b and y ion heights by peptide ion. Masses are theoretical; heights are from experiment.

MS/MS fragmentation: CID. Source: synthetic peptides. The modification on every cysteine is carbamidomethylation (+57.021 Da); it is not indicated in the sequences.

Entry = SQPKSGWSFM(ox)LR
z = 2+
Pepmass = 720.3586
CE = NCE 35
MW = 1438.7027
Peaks
[216.098, 1] "b2+"
[288.203, 1] "y2+"
[313.151, 1] "b3+"
[386.193, 1] "b7++"
[428.213, 1] "y6++"
[429.709, 1] "b8++"
[435.238, 1] "y3+"
[441.246, 1] "b4+"
[500.239, 1] "y8++"
[503.243, 3] "b9++"
[528.278, 3] "b5+"
[564.287, 2] "y9++"
[576.761, 1] "b10++"
[582.307, 5] "y4+"
[585.299, 1] "b6+"
[612.813, 100] "y10++"
[633.303, 1] "b11++"
[669.339, 4] "y5+"
[771.378, 1] "b7+"
[855.418, 3] "y6+"
[858.410, 1] "b8+"
[912.440, 7] "y7+"
[999.472, 18] "y8+"
[1005.479, 1] "b9+"
[1127.567, 1] "y9+"
[1152.514, 1] "b10+"
[1224.619, 14] "y10+"
[1265.598, 1] "b11+"

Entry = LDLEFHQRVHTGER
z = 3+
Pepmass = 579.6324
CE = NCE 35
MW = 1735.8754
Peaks
[175.119, 4] "y1+"
[181.095, 1] "y3++"
[229.118, 9] "b2+"
[231.619, 1] "y4++"
[300.148, 2] "y5++"
[304.162, 1] "y2+"
[342.202, 4] "b3+"
[361.183, 3] "y3+"
[378.190, 1] "b6++"
[427.733, 14] "y7++"
[442.219, 1] "b7++"
[462.231, 12] "y4+"
[471.245, 6] "b4+"
[491.762, 29] "y8++"
[520.270, 13] "b8++"
[560.292, 61] "y9++"
[569.804, 10] "b9++"
[599.290, 11] "y5+"
[618.313, 3] "b5+"
[633.826, 94] "y10++"
[638.333, 8] "b10++"
[688.857, 3] "b11++"
[698.347, 75] "y11++"
[698.358, 75] "y6+"
[717.368, 1] "b12++"
[754.889, 100] "y12++"
[755.372, 100] "b6+"
[781.889, 15] "b13++"
[812.403, 56] "y13++"
[854.459, 1] "y7+"
[883.431, 4] "b7+"
[982.518, 1] "y8+"
[1039.532, 1] "b8+"
[1138.600, 1] "b9+"
[1275.659, 1] "b10+"

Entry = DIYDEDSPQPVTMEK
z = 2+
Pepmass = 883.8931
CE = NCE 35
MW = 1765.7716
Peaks
[276.155, 4] "y2+"
[392.182, 5] "b3+"
[407.196, 19] "y3+"
[465.242, 1] "y8++"
[507.209, 6] "b4+"
[508.244, 64] "y4+"
[566.271, 1] "y10++"
[607.312, 3] "y5+"
[630.792, 1] "y11++"
[636.251, 16] "b5+"
[688.306, 2] "y12++"
[704.365, 100] "y6+"
[751.278, 21] "b6+"
[769.838, 61] "y13++"
[826.380, 1] "y14++"
[832.423, 4] "y7+"
[838.310, 60] "b7+"
[929.476, 89] "y8+"
[935.363, 2] "b8+"
[1016.508, 47] "y9+"
[1063.422, 54] "b9+"
[1131.535, 35] "y10+"
[1160.474, 1] "b10+"
[1259.543, 56] "b11+"
[1260.578, 37] "y11+"
[1360.590, 24] "b12+"
[1375.605, 19] "y12+"
[1491.631, 10] "b13+"
[1538.668, 2] "y13+"
[1620.673, 9] "b14+"

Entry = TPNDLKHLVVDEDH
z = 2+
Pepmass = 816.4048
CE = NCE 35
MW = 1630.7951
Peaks
[271.104, 14] "y2+"
[313.151, 5] "b3+"
[400.146, 25] "y3+"
[428.178, 23] "b4+"
[460.253, 2] "b8++"
[482.230, 2] "y8++"
[509.788, 2] "b9++"
[515.173, 50] "y4+"
[541.262, 27] "b5+"
[546.278, 4] "y9++"
[559.322, 7] "b10++"
[602.820, 9] "y10++"
[614.242, 70] "y5+"
[616.835, 6] "b11++"
[660.333, 19] "y11++"
[669.357, 34] "b6+"
[681.357, 13] "b12++"
[713.310, 52] "y6+"
[717.355, 68] "y12++"
[738.870, 100] "b13++"
[765.881, 15] "y13++"
[806.416, 3] "b7+"
[826.394, 25] "y7+"
[919.500, 37] "b8+"
[963.453, 96] "y8+"
[1018.568, 66] "b9+"
[1091.548, 35] "y9+"
[1117.636, 65] "b10+"
[1204.632, 36] "y10+"
[1232.663, 65] "b11+"
[1319.659, 27] "y11+"
[1361.706, 24] "b12+"
[1433.702, 15] "y12+"
[1476.733, 85] "b13+"

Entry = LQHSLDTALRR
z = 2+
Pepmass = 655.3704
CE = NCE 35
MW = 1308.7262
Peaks
[242.150, 2] "b2+"
[290.166, 1] "b5++"
[308.698, 1] "y5++"
[331.220, 1] "y2+"
[347.680, 1] "b6++"
[366.212, 1] "y6++"
[379.209, 10] "b3+"
[398.203, 1] "b7++"
[422.754, 1] "y7++"
[444.304, 1] "y3+"
[466.241, 7] "b4+"
[466.270, 7] "y8++"
[490.264, 1] "b9++"
[515.341, 2] "y4+"
[534.799, 32] "y9++"
[568.315, 3] "b10++"
[579.325, 5] "b5+"
[598.828, 10] "y10++"
[616.389, 100] "y5+"
[694.352, 65] "b6+"
[731.416, 5] "y6+"
[795.400, 1] "b7+"
[844.500, 2] "y7+"
[866.437, 1] "b8+"
[931.532, 5] "y8+"
[979.521, 2] "b9+"
[1068.591, 2] "y9+"
[1135.622, 21] "b10+"

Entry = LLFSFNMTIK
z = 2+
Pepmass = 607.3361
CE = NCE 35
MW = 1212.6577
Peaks
[227.175, 21] "b2+"
[260.197, 2] "y2+"
[361.245, 4] "y3+"
[374.244, 6] "b3+"
[377.202, 1] "y6++"
[420.718, 1] "y7++"
[461.276, 5] "b4+"
[492.285, 3] "y4+"
[494.252, 35] "y8++"
[550.794, 5] "y9++"
[608.344, 1] "b5+"
[722.387, 2] "b6+"
[753.396, 15] "y6+"
[840.428, 31] "y7+"
[853.428, 2] "b7+"
[954.475, 2] "b8+"
[987.497, 100] "y8+"
[1067.559, 3] "b9+"
[1100.581, 2] "y9+"

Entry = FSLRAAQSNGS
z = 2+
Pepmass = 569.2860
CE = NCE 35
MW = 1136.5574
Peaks
[163.071, 1] "y2+"
[235.108, 3] "b2+"
[277.114, 2] "y3+"
[288.169, 1] "b5++"
[323.687, 1] "b6++"
[348.192, 2] "b3+"
[364.146, 14] "y4+"
[387.716, 2] "b7++"
[431.233, 3] "b8++"
[452.236, 5] "y9++"
[488.254, 22] "b9++"
[492.205, 12] "y5+"
[495.752, 2] "y10++"
[504.293, 17] "b4+"
[516.765, 100] "b10++"
[563.242, 1] "y6+"
[575.330, 4] "b5+"
[634.279, 6] "y7+"
[646.367, 24] "b6+"
[774.426, 56] "b7+"
[790.380, 3] "y8+"
[861.458, 11] "b8+"
[903.464, 5] "y9+"
[975.501, 4] "b9+"
[990.496, 1] "y10+"
[1032.522, 1] "b10+"

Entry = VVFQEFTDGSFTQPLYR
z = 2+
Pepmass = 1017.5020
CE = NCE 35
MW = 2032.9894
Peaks
[338.182, 4] "y2+"
[346.213, 1] "b3+"
[451.266, 1] "y3+"
[474.271, 1] "b4+"
[506.267, 1] "y8++"
[548.319, 100] "y4+"
[592.291, 1] "y10++"
[603.314, 4] "b5+"
[676.378, 18] "y5+"
[716.349, 1] "y12++"
[750.382, 4] "b6+"
[777.425, 21] "y6+"
[780.870, 1] "y13++"
[844.899, 3] "y14++"
[851.430, 2] "b7+"
[924.494, 20] "y7+"
[966.457, 10] "b8+"
[1011.526, 3] "y8+"
[1023.478, 1] "b9+"
[1068.547, 17] "y9+"
[1110.510, 7] "b10+"
[1183.574, 12] "y10+"
[1257.579, 5] "b11+"
[1284.622, 13] "y11+"
[1358.626, 7] "b12+"
[1431.690, 9] "y12+"
[1486.685, 31] "b13+"
[1560.733, 3] "y13+"
[1583.738, 1] "b14+"
[1688.792, 1] "y14+"
[1696.822, 2] "b15+"
[1835.860, 1] "y15+"
[1859.885, 2] "b16+"

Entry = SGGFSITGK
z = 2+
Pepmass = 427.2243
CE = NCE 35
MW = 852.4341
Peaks
[145.061, 19] "b2+"
[147.113, 1] "y1+"
[202.082, 15] "b3+"
[204.134, 15] "y2+"
[253.153, 1] "y5++"
[305.182, 30] "y3+"
[326.687, 2] "y6++"
[349.151, 32] "b4+"
[355.198, 6] "y7++"
[418.266, 68] "y4+"
[436.183, 3] "b5+"
[505.298, 100] "y5+"
[549.267, 6] "b6+"
[650.314, 8] "b7+"
[652.366, 28] "y6+"
[707.336, 1] "b8+"
[709.388, 78] "y7+"
[766.409, 11] "y8+"

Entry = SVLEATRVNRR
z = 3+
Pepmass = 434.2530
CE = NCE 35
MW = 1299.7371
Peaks
[175.119, 4] "y1+"
[187.108, 13] "b2+"
[223.135, 1] "y3++"
[272.669, 1] "y4++"
[300.192, 2] "b3+"
[331.220, 1] "y2+"
[350.720, 1] "y5++"
[379.214, 1] "b7++"
[401.244, 6] "y6++"
[428.748, 5] "b8++"
[429.234, 5] "b4+"
[436.762, 1] "y7++"
[445.263, 1] "y3+"
[485.769, 1] "b9++"
[500.271, 1] "b5+"
[501.284, 40] "y8++"
[544.331, 1] "y4+"
[557.826, 100] "y9++"
[563.820, 2] "b10++"
[601.319, 1] "b6+"
[607.360, 2] "y10++"
[757.420, 1] "b7+"
[856.489, 1] "b8+"